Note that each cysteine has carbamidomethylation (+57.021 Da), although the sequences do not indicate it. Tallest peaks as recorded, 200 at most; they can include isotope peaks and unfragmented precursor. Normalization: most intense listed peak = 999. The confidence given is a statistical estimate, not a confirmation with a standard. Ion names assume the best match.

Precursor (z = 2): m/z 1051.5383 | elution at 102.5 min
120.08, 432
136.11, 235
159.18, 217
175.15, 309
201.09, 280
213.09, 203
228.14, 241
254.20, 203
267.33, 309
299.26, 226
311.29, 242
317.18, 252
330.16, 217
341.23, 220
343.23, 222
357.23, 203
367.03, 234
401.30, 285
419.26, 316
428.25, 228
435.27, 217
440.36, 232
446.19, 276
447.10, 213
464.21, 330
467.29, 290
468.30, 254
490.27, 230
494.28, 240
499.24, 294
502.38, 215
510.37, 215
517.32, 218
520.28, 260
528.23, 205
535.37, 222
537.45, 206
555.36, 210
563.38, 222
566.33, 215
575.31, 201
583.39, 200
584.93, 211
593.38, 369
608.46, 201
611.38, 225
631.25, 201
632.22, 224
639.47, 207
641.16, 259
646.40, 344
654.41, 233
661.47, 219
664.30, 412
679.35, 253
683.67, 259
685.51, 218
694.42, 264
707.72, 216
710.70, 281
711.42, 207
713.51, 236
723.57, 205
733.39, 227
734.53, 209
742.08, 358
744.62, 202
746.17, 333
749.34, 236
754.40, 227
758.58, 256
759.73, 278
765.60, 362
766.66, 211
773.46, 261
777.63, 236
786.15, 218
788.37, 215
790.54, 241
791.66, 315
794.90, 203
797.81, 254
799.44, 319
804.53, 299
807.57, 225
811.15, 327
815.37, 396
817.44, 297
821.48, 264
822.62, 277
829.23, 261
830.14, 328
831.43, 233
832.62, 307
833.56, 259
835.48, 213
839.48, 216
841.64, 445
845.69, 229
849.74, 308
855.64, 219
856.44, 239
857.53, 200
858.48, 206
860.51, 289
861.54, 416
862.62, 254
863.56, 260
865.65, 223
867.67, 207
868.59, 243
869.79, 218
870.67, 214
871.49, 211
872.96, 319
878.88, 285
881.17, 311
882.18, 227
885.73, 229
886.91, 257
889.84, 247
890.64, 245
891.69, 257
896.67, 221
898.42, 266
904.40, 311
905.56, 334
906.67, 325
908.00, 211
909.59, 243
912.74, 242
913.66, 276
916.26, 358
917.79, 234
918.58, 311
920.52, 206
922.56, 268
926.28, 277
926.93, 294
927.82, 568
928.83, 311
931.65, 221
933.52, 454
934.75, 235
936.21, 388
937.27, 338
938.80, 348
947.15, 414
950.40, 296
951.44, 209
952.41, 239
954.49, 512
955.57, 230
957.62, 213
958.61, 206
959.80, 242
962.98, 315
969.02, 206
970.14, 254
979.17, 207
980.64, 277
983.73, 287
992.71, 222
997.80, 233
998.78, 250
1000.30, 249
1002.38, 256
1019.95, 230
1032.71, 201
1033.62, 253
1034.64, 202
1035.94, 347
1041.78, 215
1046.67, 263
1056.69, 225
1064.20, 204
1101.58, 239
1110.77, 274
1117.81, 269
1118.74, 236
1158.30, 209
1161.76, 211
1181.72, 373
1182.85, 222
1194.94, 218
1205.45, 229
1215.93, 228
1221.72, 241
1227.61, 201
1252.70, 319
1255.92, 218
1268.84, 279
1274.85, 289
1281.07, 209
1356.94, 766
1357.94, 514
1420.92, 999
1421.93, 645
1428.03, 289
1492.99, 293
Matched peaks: 494.28 y4; 694.42 y6 +AE; 841.64 y7 +M[Oxidation]; 954.49 y8 +L; 1110.77 y10 +GV; 1181.72 y11 +A; 1252.70 y12 +A; 1420.92 y14 +PA; 159.18 b2 +TG; 317.18 b4 +SA; 464.21 b5 +F; 611.38 b6 +F; 992.71 b11; 228.14 b3-H2O; 299.26 b4-H2O; 593.38 b6-H2O; 583.39 a6; 654.41 a7; 822.62 a9; 120.08 immonium F; 136.11 immonium Y; 955.57 y8 13C; 1182.85 y11 13C; 1421.93 y14 13C
What it could be:
1. TGSAFFAPAAAGVLM[Oxidation]AEAYLK (99%)
Mods: oxidation on M15
Calculated monoisotopic mass: 2101.0554 Da
Intensity explained: 15%
Cleavages seen: 12 of 20
Organism: Toxoplasma gondii
Measured neutral mass: 2101.062 Da

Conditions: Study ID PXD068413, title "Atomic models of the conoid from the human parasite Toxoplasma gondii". Organism: Toxoplasma gondii. The proteins underwent trypsin digestion. Spectra were acquired on Orbitrap Eclipse. Fragment tolerance: 0.5 m/z.